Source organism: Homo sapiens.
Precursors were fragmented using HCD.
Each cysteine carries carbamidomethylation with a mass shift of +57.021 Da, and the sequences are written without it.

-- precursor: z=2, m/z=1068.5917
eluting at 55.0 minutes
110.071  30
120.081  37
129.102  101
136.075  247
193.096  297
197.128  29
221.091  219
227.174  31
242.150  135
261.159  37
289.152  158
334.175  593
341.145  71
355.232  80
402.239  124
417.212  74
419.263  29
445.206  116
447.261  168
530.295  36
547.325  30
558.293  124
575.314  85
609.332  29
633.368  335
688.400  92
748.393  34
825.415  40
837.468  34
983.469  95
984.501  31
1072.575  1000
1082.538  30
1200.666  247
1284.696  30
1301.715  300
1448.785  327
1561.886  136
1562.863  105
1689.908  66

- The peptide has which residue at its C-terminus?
  F (phenylalanine).

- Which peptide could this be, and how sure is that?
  {"GYLLQIFTKPVQDRPTLF": "high, 99%"}

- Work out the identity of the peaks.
  120.081 (Imm-F), 136.075 (Imm-Y), 193.096 (a_2), 197.128 (internal-PV), 221.091 (b_2), 227.174 (internal-LL), 242.150 (internal-LQ), 261.159 (y_2-H2O), 334.175 (b_3), 355.232 (internal-LLQ), 419.263 (a_4), 447.261 (b_4), 547.325 (a_5), 558.293 (b_5-NH3), 575.314 (b_5), 633.368 (y_5), 688.400 (b_6), 748.393 (y_6), 1072.575 (y_9), 1200.666 (y_10), 1284.696 (y_11-NH3), 1301.715 (y_11), 1448.785 (y_12), 1689.908 (y_14)